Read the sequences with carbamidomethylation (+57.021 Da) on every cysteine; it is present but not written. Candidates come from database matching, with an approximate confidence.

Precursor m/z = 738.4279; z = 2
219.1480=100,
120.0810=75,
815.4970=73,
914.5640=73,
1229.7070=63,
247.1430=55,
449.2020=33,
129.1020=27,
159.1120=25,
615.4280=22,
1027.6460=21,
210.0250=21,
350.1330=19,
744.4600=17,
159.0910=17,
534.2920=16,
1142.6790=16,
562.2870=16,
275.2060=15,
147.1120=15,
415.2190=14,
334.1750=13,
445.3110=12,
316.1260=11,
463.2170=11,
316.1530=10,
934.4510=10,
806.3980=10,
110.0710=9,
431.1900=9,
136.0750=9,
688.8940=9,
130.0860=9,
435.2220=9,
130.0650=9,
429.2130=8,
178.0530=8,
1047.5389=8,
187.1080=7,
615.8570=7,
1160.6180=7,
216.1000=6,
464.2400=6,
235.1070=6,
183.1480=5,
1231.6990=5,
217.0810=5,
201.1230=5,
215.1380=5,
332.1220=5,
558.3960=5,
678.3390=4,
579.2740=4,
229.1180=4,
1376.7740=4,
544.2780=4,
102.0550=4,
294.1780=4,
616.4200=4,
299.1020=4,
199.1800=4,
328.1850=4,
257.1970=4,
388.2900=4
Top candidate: VFSDIVAEGLGIKK [99%]
Modified residues: none | Calculated mass: 1474.8395 Da | Mass error: +1.2 ppm | Share of listed intensity explained: 74% | Neutral mass: 1474.841 Da | Order not shown by the fragments: E8-G9
Peak identities: 102.0550 [Imm-E] | 120.0810 [Imm-F] | 129.1020 [y1-18] | 130.0860 [y1-17] | 147.1120 [y1] | 201.1230 [internal-DI-28] | 219.1480 [a2] | 229.1180 [internal-DI] | 235.1070 [internal-FS] | 247.1430 [b2] | 257.1970 [y2-18] | 275.2060 [y2] | 328.1850 [internal-DIV] | 332.1220 [internal-FSD-18] | 334.1750 [b3] | 350.1330 [internal-FSD] | 388.2900 [y3] | 415.2190 [internal-SDIV] | 431.1900 [b4-18] | 445.3110 [y4] | 449.2020 [b4] | 463.2170 [internal-FSDI] | 534.2920 [a5] | 544.2780 [b5-18] | 558.3960 [y5] | 562.2870 [b5] | 688.8940 [y13(2+)] | 744.4600 [y7] | 815.4970 [y8] | 914.5640 [y9] | 1027.6460 [y10] | 1142.6790 [y11] | 1229.7070 [y12] | 1376.7740 [y13]

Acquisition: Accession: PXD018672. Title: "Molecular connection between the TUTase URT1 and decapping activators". The sample under study is from Arabidopsis thaliana. The sample was digested using trypsin.